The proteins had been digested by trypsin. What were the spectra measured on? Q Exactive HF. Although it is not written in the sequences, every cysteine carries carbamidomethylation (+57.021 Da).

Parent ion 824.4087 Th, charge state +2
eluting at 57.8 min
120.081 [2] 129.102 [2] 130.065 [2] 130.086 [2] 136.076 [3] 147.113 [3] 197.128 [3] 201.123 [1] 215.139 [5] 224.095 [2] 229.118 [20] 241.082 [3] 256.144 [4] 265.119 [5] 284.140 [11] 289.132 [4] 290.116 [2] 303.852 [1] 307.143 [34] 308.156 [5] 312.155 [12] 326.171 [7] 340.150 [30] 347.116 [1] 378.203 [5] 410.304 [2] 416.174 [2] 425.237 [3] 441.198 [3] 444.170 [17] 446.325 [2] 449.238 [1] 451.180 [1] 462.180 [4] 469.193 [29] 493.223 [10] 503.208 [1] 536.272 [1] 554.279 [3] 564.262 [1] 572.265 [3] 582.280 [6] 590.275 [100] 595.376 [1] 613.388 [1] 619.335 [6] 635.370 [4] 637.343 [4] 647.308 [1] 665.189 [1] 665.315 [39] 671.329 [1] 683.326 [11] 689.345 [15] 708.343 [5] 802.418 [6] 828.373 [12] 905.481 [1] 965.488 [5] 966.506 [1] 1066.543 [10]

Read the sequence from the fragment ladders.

Converting the precursor at m/z 824.4087 (2+) to neutral mass gives 1646.803 Da.

The y ladder begins at 19.018 (water plus a proton) and is read from the C-terminus:
y1 147.113: +128.095 = K
y2 307.143: +160.030 = C(+57.02)
y3 493.223: +186.080 = W
y4 590.275: +97.052 = P
y5 689.345: +99.070 = V
y7 965.488: +276.143 = a gap consistent with L/I + Y
y8 1066.543: +101.055 = T
From the last y ion to the whole peptide (MH+): 581.27 = residues left unassigned

b series read N-terminus first; origin at a proton (1.007):
b ion 241.082: +240.075 = residues left unassigned
b ion 340.150: +99.068 = V
b ion 469.193: +129.043 = E
b ion 582.280: +113.087 = L/I
b ion 683.326: +101.046 = T

Combined: {240.075}VELT{276.143}VPWCK. These steps give only the mass of each gap. Each L may be isoleucine.

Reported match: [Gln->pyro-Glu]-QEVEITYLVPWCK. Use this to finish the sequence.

The gap of 240.075 is [Gln->pyro-Glu]-QE, calculated 240.075.
The gap of 276.143 is YL, calculated 276.147.
Total: 1646.801 Da calculated, 1646.803 Da from the precursor.

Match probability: 99%
Fragment ions:
147.113,y1
307.143,y2
493.223,y3
590.275,y4
689.345,y5
965.488,y7
1066.543,y8
241.082,b2
340.150,b3
469.193,b4
582.280,b5
683.326,b6
129.102,y1-H2O
130.086,y1-NH3
289.132,y2-H2O
290.116,y2-NH3
572.265,y4-H2O
451.180,b4-H2O
564.262,b5-H2O
665.315,b6-H2O
828.373,b7-H2O
312.155,a3
441.198,a4
554.279,a5
197.128,int(VP)
201.123,int(EV-CO)
215.139,int(IT)
229.118,int(EV)
256.144,int(PW-CO)
265.119,int(TY)
284.140,int(PW)
347.116,int(WC)
378.203,int(ITY)
444.170,int(PWC)
136.076,imm Y